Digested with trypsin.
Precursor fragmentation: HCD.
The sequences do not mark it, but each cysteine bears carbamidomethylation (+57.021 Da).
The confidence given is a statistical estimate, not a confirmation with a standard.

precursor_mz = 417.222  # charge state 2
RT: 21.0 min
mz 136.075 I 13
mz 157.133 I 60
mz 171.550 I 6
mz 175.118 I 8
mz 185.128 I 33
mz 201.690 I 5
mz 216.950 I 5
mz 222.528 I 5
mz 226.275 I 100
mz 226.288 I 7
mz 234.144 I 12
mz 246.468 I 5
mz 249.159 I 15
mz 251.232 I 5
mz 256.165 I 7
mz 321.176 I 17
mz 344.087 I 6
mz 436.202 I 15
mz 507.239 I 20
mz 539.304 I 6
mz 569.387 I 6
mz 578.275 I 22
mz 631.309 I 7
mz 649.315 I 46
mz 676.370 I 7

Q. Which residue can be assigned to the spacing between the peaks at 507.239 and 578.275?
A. The gap comes to 71.036. The residue that fits is alanine (A), residue mass 71.037.

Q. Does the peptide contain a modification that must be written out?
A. Affirmative: deamidation on N6.

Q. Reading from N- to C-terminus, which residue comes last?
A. Lysine (K)

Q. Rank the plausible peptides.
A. ALAAAN(deam)SSK
Estimated probability: 99%

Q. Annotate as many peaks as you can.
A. 157.13 = a2, 649.32 = y7, 185.13 = b2, 578.28 = y6, 507.24 = y5, 321.18 = y3, 436.20 = y4, 234.14 = y2, 631.31 = y7-H2O, 256.17 = b3

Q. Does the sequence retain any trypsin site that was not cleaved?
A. No, none.

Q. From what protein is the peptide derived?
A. 40S ribosomal protein S25 (CHLRE_08g382500v5, A8IZ36, Chlamydomonas reinhardtii), residues 13 to 21.

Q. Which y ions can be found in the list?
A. y2, y3, y4, y5, y6 and y7.

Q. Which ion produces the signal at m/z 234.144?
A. It is y2 at m/z 234.144: the last 2 residues (SK), charge 1+.